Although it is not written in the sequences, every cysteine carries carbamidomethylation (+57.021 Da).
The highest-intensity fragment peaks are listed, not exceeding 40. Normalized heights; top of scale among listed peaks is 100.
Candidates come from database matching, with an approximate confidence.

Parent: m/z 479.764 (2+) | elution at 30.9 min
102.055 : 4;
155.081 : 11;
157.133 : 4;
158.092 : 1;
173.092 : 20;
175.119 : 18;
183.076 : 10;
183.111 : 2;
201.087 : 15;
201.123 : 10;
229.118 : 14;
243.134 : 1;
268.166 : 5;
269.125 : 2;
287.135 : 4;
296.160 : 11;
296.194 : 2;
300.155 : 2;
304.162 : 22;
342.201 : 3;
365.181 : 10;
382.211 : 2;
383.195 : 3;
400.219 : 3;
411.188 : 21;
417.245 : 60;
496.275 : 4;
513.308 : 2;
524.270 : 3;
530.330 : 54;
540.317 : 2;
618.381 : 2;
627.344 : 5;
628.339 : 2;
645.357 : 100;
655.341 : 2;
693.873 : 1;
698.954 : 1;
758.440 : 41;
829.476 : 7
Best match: EALDIIER (confident)
Theoretical neutral mass: 957.5131 Da; Matched intensity: 89%; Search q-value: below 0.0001; Protein: Long-chain-fatty-acid--CoA ligase (lcfB3, A0A0D8FRZ1); Position in protein: 224-231; Species: Ferrimicrobium acidiphilum; Stretches of unproven order: none
Peak identities: a1+ = 102.055; y1-NH3+ = 158.092; a2+ = 173.092; y1+ = 175.119; b2-H2O+ = 183.076; b2+ = 201.087; LD-CO internal = 201.123; LD internal = 229.118; IE internal = 243.134; y2-NH3+ = 287.135; b3-H2O+ = 296.160; ALD internal = 300.155; y2+ = 304.162; LDI internal = 342.201; y3-NH3+ = 400.219; b4-H2O+ = 411.188; y3+ = 417.245; y4-NH3+ = 513.308; b5-H2O+ = 524.270; y4+ = 530.330; y5-H2O+ = 627.344; y5+ = 645.357; y6+ = 758.440; y7+ = 829.476

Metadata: This one is from Ferrimicrobium acidiphilum DSM 19497. The sample: strain: DSM 19497; material: cells. Digestion enzyme: trypsin. Mass spectrometer: Orbitrap Fusion. Fragmentation method: HCD.